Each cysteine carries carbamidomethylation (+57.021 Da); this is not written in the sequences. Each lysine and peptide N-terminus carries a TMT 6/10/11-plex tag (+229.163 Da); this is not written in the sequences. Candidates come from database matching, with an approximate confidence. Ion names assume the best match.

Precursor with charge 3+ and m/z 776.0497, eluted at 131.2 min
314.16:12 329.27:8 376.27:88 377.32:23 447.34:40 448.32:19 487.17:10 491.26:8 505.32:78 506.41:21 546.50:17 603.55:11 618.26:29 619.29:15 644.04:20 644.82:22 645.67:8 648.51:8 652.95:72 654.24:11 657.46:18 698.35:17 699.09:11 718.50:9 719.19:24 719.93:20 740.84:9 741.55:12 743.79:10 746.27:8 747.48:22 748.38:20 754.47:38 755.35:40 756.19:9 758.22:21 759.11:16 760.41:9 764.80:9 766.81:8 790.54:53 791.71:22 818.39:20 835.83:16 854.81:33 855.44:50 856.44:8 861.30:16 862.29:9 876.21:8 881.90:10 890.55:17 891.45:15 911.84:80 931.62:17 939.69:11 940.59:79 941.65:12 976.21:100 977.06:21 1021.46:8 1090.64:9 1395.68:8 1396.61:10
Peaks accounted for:
y1	376.27
y2	505.32
y3	618.26
y4	747.48
y5	818.39
y6	931.62
b2	491.26
b6	1021.46
b8++	648.51
b9	1395.68
b9++	698.35
b11++	790.54
b12++	854.81
b13++	911.84
b14++	976.21
y1 isotope	377.32
y2 isotope	506.41
y3 isotope	619.29
Possible peptides: {"CTPCICDCVLAELEK": "99%"}
Elemental formula: C91[13C]8H166N22[15N]2O31S4 | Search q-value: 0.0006 | Organism: Paratrimastix pyriformis | Residues the ladder does not order: C1-T2, P3-C6, D7-C8

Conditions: The sample material stems from Paratrimastix pyriformis. Experimental condition: material: cells; tmt channels: differential centrifugation subcellular fractions (LOPIT). The proteins underwent trypsin digestion. Tandem mass spectra were obtained on Orbitrap Fusion by means of CID fragmentation. Fragment masses are of low resolution, good to about 0.5 m/z.